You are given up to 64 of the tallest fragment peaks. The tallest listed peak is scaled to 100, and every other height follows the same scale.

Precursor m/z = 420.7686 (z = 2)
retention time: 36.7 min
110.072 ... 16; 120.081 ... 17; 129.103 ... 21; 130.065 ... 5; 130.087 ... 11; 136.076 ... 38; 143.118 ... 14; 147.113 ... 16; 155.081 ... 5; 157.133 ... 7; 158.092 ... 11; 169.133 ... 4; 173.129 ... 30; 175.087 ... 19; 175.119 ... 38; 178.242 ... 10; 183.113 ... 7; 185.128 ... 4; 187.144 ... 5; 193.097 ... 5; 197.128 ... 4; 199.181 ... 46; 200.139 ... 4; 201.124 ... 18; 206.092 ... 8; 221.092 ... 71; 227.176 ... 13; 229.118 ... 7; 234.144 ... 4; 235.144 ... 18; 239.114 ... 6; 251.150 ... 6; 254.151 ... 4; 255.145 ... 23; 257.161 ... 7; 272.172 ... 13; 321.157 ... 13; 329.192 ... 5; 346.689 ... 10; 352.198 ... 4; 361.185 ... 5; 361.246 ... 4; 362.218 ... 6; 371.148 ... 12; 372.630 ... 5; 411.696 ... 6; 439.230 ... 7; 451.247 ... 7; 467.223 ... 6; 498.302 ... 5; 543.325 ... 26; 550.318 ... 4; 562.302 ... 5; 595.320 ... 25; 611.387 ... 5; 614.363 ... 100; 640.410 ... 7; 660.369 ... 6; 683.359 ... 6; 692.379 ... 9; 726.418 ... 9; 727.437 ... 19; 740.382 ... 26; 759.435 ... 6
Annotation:
  175.119 y1 +R
  272.172 y2 +P
  543.325 y5 +GTL
  614.363 y6 +A
  227.176 b2 +LL
  158.092 y1-NH3
  255.145 y2-NH3
  235.144 y4-NH3++
  199.181 a2
Suggested sequence: LLAGTLPR
Estimated confidence: 0.99
Close rivals: none
Molecular formula: C38H69N11O10 | Monoisotopic mass: 839.5229 Da | Precursor mass error: -0.3 ppm | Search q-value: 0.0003 | Protein's organism: Moorella thermoacetica | Measured neutral mass: 839.523 Da

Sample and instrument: The material is from Moorella thermoacetica ATCC 39073. Peptides were produced with trypsin as the protease. Data were collected with HCD fragmentation on Orbitrap Fusion Lumos.